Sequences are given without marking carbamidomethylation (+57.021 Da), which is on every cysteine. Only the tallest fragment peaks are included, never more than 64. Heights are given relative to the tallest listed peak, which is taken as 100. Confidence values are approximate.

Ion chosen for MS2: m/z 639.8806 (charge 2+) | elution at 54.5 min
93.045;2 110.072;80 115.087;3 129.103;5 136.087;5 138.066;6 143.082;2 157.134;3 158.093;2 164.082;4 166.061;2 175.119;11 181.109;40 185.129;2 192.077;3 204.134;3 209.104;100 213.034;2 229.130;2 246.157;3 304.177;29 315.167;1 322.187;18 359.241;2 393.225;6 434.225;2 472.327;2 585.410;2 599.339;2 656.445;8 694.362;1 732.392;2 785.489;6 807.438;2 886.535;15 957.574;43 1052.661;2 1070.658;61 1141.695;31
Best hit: HAIATEALLLAR, 99%
Modifications: none; Calculated mass: 1277.7456 Da; Cleavages seen: 11 of 11; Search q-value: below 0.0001; Observed mass: 1277.747 Da; Order not fixed by the main ion series: none
Labelled peaks: y1 +R = 175.119 | y2 +A = 246.157 | y3 +L = 359.241 | y4 +L = 472.327 | y5 +L = 585.410 | y6 +A = 656.445 | y7 +E = 785.489 | y8 +T = 886.535 | y9 +A = 957.574 | y10 +I = 1070.658 | y11 +A = 1141.695 | b2 +HA = 209.104 | b3 +I = 322.187 | b4 +A = 393.225 | b8 = 807.438 | y1-17 = 158.093 | y2-17 = 229.130 | b3-18 = 304.177 | a2 = 181.109 | int AI-28 = 157.134 | int AI = 185.129 | imm(H) = 110.072

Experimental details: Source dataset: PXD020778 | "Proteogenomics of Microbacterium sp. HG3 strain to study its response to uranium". The material is from Microbacterium sp. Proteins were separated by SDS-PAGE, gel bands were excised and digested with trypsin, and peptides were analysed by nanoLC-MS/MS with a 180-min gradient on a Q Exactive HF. Sample conditions: strain: HG3. The enzyme used for digestion was trypsin. MS/MS acquired on Q Exactive HF.